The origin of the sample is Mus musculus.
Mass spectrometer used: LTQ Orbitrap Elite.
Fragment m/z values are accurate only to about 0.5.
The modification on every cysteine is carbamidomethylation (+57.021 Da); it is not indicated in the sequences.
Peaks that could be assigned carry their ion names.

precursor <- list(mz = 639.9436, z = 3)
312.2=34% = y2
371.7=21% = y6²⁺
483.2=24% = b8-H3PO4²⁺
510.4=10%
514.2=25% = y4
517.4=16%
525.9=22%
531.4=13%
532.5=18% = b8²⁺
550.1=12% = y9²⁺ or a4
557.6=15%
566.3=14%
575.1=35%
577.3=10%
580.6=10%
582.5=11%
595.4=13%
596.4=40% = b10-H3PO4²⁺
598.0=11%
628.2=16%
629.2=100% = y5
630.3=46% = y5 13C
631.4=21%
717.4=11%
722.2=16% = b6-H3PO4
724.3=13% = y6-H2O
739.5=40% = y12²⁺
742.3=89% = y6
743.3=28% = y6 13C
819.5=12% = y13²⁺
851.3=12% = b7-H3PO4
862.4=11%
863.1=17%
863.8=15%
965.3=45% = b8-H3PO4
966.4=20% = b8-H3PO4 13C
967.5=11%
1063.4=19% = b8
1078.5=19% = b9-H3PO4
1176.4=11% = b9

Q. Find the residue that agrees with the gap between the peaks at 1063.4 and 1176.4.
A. Between the peaks lies a gap of 113.0, matching leucine or isoleucine (L/I), for which the residue mass is 113.1.

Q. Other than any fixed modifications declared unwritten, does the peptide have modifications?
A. Yes. On the peptide: phosphorylation on S1.

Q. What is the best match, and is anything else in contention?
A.
#1 S(+79.97)LCHEIENILDSDHR - almost certain

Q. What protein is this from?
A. M-phase inducer phosphatase 2 (Cdc25b, P30306), residues 372 to 386.